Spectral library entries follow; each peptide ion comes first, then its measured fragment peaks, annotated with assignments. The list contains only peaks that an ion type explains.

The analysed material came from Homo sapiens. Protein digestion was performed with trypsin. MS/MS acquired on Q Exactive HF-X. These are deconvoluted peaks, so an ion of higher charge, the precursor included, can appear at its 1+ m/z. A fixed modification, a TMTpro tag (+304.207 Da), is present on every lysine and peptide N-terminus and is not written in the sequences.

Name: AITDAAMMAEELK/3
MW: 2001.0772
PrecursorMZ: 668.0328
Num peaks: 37
173.0920 3 internal AE-28
175.0899 4 internal AM-28
199.0713 1 internal TD-18
201.0869 9 internal AE
203.0848 5 internal AM
217.0818 2 internal TD
231.0974 1 internal EE-28
235.0932 2 internal MM-28
241.0817 3 internal EE-18
259.0921 4 internal EE
263.0881 3 internal MM
305.2140 4 intact tag
330.1293 2 internal AEE
332.1272 3 internal MAE
334.1252 2 internal AMM
376.2513 8 b1
451.3202 46 y1
489.3358 10 b2
564.4045 24 y2
572.3724 3 b3-18
590.3836 4 b3
675.4368 3 y3-18
687.3992 8 b4-18
693.4471 11 y3
705.4105 43 b4
748.4536 1 a5
776.4473 63 b5
804.4790 2 y4-18
819.4891 3 a6
822.4898 8 y4
829.4740 2 b6-18
847.4846 100 b6
893.5268 7 y5
950.5308 2 a7
978.5251 27 b7
1024.5684 2 y6
1109.5658 3 b8
Confidence: 99%

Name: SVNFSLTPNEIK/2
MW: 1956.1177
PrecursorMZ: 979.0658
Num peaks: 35
120.0811 7 imm. F
212.1031 6 internal PN
305.2141 30 intact tag
341.1454 13 internal PNE
364.2516 7 a1
392.2464 37 b1
451.3203 79 y1
454.2301 4 internal PNEI
463.3208 7 a2
473.3052 4 b2-18
491.3154 21 b2
564.4047 24 y2
605.3586 31 b3
675.4358 4 y3-18
693.4472 10 y3
724.4312 15 a4
752.4268 26 b4
807.4898 6 y4
811.4642 8 a5
821.4469 14 b5-18
839.4588 42 b5
887.5194 4 y5-17
904.5436 100 y5
924.5495 10 a6
934.5326 14 b6-18
952.5441 32 b6
1005.5914 28 y6
1025.5978 6 a7
1035.5812 8 b7-18
1053.5916 51 b7
1118.6755 7 y7
1205.7091 11 y8
1393.7314 7 b10
1506.8071 4 b11
1957.1227 35 precursor
Confidence: 99%

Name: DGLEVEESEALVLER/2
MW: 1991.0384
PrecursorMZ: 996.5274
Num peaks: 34
112.0873 3 imm. R-17
158.0925 3 y1-17
175.1190 47 y1
259.0925 3 internal EE
305.2140 8 intact tag
392.2466 2 a1
400.2192 4 y3-17
417.2460 5 y3
477.2634 8 b2
516.3138 4 y4
562.3527 7 a3
590.3476 10 b3
629.3990 3 y5
691.3972 2 a4
700.4356 19 y6
719.3901 23 b4
818.4590 13 b5
829.4783 3 y7
916.5108 18 y8
947.5012 10 b6
1045.5529 15 y9
1076.5441 12 b7
1145.5651 5 b8-18
1174.5956 11 y10
1273.6635 14 y11
1274.6066 4 b9-18
1292.6198 5 b9
1363.6562 10 b10
1384.6946 3 y12-18
1402.7067 8 y12
1476.7406 5 b11
1515.7878 4 y13
1572.8127 59 y14
1992.0457 100 precursor
Confidence: 99%